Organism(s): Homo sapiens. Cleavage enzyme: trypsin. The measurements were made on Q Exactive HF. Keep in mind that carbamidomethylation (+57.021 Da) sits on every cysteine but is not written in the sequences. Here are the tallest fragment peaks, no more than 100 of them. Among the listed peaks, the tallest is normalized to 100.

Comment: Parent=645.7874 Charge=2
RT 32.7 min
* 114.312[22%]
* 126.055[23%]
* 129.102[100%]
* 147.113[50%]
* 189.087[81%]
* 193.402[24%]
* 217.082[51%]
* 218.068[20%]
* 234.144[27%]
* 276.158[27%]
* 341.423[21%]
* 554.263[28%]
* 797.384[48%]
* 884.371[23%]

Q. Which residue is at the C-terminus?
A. Lysine, written K.

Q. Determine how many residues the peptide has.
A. Its length is 10 residues.

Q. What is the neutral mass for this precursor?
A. Using (m/z − 1.00728) × 2, the mass is 1289.560 Da.

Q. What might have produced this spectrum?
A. SENYDKFMEK, probability 99%

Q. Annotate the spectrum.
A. y1 147.113; y2 276.158; y4 554.263; y6 797.384; b2 217.082; b7 884.371; y1-18 129.102; a2 189.087

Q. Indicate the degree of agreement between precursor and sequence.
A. The calculated m/z comes out at 645.7872, for an error of +0.3 ppm.

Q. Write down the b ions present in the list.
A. b2 and b7.

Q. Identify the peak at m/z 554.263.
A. The peak at m/z 554.263 is y4: the last 4 residues (FMEK), charge 1+.